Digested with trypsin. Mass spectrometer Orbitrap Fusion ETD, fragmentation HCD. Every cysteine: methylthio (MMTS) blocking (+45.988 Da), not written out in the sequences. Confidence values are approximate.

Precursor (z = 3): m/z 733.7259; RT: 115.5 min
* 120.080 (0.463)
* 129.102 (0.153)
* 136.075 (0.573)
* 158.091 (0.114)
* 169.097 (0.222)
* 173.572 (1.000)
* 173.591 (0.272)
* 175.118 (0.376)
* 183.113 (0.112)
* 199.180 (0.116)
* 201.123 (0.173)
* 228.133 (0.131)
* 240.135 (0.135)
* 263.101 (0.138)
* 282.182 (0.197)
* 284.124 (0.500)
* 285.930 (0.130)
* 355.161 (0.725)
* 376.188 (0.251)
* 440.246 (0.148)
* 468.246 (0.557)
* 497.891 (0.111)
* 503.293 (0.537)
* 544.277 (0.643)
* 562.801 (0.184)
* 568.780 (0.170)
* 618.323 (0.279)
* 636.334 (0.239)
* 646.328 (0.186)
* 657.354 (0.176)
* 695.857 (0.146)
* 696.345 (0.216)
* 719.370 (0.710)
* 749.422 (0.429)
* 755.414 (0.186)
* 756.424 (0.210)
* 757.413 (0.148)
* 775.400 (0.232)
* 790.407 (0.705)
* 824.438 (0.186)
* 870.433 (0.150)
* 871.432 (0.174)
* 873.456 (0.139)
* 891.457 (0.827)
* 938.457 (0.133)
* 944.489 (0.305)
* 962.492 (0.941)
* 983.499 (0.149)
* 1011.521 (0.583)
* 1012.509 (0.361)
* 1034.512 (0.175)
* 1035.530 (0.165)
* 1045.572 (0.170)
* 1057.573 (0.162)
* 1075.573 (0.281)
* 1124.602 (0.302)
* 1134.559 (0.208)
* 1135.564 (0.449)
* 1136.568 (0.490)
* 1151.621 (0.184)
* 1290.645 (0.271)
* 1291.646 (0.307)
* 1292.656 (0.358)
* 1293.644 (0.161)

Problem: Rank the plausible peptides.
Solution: DPAALPALFDLLATATDSQIR - 0.99

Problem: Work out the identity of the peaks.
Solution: {"175.12": "y1", "503.29": "y4", "618.32": "y5", "719.37": "y6", "790.41": "y7", "891.46": "y8", "962.49": "y9", "1075.57": "y10", "284.12": "b3", "355.16": "b4", "468.25": "b5", "636.33": "b7", "749.42": "b8", "1011.52": "b10", "1124.60": "b11", "158.09": "y1-NH3", "944.49": "y9-H2O", "1057.57": "y10-H2O", "169.10": "internal PA", "240.14": "internal PAA", "263.10": "internal FD", "282.18": "internal ALP", "376.19": "internal LFD", "544.28": "internal PALFD", "120.08": "F immonium"}

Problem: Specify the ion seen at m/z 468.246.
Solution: Peak at m/z 468.246, assigned b5: the first 5 residues (DPAAL), charge 1+.

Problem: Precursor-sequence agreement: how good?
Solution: m/z calculated: 733.7267. Resulting error: -1.1 ppm.

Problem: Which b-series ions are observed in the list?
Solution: b3, b4, b5, b7, b8, b10 and b11.

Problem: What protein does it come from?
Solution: Importin-4 (Ipo4, Q8VI75), residues 34 to 54.